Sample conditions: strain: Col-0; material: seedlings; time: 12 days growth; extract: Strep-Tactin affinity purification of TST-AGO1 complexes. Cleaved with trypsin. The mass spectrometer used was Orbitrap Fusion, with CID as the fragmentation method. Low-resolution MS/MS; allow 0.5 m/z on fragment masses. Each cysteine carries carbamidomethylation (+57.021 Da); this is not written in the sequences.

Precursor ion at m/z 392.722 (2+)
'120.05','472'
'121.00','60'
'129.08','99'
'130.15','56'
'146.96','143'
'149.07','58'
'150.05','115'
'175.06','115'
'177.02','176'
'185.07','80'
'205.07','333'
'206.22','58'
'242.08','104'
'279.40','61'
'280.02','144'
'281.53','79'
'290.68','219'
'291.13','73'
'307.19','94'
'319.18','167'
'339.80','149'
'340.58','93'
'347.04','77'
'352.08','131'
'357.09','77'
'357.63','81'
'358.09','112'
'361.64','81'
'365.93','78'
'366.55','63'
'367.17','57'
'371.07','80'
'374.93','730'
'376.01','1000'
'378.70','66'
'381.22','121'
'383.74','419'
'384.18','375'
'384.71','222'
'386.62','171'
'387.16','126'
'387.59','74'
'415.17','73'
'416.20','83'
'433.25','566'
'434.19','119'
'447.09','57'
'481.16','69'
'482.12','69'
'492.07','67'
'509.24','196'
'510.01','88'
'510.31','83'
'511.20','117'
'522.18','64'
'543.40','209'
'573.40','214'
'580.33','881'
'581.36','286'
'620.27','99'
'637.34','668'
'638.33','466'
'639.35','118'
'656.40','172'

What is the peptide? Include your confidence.
  FGFGTKK (confidence 99%)

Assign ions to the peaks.
129.08 [y1-H2O] | 146.96 [y1] | 177.02 [a2] | 205.07 [b2] | 290.68 [y5++] | 319.18 [y6++] | 352.08 [b3] | 383.74 [prec-H2O++] | 415.17 [y4-H2O] | 416.20 [y4-NH3] | 433.25 [y4] | 434.19 [y4 isotope] | 580.33 [y5] | 581.36 [y5 isotope] | 620.27 [b6-H2O or y6-NH3] | 637.34 [y6]

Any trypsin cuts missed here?
Number missed: 1, directly after K6.

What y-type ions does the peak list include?
y1, y4, y5 and y6.

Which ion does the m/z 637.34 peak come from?
The m/z 637.34 peak is y6, meaning the last 6 residues (GFGTKK), charge 1+.